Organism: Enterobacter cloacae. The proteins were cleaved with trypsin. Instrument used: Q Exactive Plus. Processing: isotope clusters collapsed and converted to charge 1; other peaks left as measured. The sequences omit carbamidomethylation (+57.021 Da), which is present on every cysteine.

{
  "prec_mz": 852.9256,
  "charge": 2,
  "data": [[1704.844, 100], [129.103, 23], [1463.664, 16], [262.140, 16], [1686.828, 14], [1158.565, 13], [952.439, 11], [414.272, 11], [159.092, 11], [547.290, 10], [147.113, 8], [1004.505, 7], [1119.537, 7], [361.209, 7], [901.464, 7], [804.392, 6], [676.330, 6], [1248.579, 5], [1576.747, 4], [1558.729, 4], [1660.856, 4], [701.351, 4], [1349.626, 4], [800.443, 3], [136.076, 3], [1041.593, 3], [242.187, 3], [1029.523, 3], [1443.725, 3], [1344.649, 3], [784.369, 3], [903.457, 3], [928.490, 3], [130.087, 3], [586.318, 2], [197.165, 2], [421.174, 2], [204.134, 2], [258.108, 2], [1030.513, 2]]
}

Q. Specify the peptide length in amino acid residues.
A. Residues: 14.

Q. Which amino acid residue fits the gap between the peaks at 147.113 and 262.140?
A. The separation is 115.027, consistent with aspartate (D) at residue mass 115.027.

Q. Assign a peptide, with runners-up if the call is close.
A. KLNTEDTVQEWVDK 99%

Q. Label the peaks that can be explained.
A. y1 +K at 147.113, y2 +D at 262.140, y3 +V at 361.209, y4 +W at 547.290, y5 +E at 676.330, y6 +Q at 804.392, y7 +V at 903.457, y8 +T at 1004.505, y9 +D at 1119.537, y10 +E at 1248.579, y11 +T at 1349.626, y12 +N at 1463.664, y13 +L at 1576.747, b2 +KL at 242.187, b5 +NTE at 586.318, b6 +D at 701.351, b8 +TV at 901.464, b9 +Q at 1029.523, b10 +E at 1158.565, b11 +W at 1344.649, b12 +V at 1443.725, b13 +D at 1558.729, y1-H2O at 129.103, y1-NH3 at 130.087, p at 1704.844, int QE at 258.108, imm. W at 159.092

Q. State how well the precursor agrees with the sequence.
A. By calculation the m/z is 852.9256, which means an error of 0.0 ppm.

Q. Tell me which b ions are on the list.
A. b2, b5, b6, b8, b9, b10, b11, b12 and b13.

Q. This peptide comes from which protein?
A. Tyrosine--tRNA ligase (tyrS, A0AB37VG51), residues 90 to 103.